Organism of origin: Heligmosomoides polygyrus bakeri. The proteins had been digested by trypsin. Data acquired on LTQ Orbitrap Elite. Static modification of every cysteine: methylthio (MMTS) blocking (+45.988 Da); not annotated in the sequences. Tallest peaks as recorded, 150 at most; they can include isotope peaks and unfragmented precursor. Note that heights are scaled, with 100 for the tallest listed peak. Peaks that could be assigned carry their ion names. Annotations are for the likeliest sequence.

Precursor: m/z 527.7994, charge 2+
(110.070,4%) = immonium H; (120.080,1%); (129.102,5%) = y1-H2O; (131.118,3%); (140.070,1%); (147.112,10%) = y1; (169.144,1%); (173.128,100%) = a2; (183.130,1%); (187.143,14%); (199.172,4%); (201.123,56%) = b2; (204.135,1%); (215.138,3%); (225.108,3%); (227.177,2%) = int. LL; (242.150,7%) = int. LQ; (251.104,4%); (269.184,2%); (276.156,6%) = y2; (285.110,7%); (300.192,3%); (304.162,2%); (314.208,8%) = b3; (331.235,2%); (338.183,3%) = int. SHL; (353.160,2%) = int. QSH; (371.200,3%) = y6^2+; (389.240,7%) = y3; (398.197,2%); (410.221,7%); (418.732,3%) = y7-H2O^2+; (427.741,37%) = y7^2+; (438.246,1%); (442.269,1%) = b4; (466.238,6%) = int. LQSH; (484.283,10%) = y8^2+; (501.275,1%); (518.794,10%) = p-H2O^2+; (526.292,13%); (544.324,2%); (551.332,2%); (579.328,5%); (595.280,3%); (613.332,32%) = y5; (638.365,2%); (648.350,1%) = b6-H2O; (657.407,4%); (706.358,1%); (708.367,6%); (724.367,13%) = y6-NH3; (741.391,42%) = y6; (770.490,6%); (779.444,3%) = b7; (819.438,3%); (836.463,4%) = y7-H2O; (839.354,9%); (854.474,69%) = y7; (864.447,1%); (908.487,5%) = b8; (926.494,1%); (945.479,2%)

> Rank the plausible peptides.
{"SLLQSHLEK": "99%"}

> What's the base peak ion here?
That peak, m/z 173.128, is a2: the first 2 residues (SL), charge 1+, minus CO.

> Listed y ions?
y1, y2, y3, y5, y6, y7 and y8.

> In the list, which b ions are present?
b2, b3, b4, b7 and b8.